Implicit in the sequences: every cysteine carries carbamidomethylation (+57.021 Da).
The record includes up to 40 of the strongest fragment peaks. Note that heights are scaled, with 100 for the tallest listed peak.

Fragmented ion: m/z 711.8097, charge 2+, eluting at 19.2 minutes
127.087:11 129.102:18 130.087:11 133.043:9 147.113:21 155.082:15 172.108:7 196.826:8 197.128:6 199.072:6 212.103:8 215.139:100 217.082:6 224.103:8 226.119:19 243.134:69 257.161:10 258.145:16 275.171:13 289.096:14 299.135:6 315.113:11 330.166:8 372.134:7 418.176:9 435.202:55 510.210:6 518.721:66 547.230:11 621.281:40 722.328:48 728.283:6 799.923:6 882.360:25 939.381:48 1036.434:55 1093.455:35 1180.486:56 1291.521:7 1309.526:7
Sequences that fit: {"IESGPGCTWCQK": "firm"}
PTMs: only the fixed ones
Formula: C59H91N17O20S2
Mass error: -1.4 ppm
Backbone bonds with an ion: 11 of 11
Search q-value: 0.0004
Protein: Integrin beta-2 (ITGB2, P05107)
Taxon: Homo sapiens
Neutral mass: 1421.605 Da
Peptide ends: one end was not made by the enzyme
Order not shown by the fragments: none
Matched peaks:
- 215.14: a(2)
- 243.13: b(2)
- 518.72: y(8)^2+
- 1180.49: y(10)
- 435.20: y(3)
- 1036.43: y(8)
- 722.33: y(5)
- 939.38: y(7)
- 621.28: y(4)
- 1093.46: y(9)
- 882.36: y(6)
- 147.11: y(1)
- 129.10: y(1)-H2O
- 258.15: y(2)-NH3
- 155.08: int(GP)
- 289.10: int(CQ)
- 275.17: y(2)
- 547.23: y(9)^2+
- 130.09: y(1)-NH3
- 127.09: int(GP-CO)
- 315.11: int(PGC)
- 257.16: y(2)-H2O
- 133.04: Imm-C(cam)
- 418.18: y(3)-NH3
- 330.17: b(3)
- 212.10: int(GPG)
- 372.13: int(GPGC)
- 1291.52: y(11)-H2O
- 1309.53: y(11)
- 199.07: int(ES-H2O)
- 510.21: y(8)-NH3^2+
- 299.14: int(SGPG)
- 217.08: int(ES)

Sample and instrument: The sample derives from Homo sapiens. Recorded for this sample: material: sputum. Proteolytic enzyme: trypsin. Which instrument? Q Exactive HF.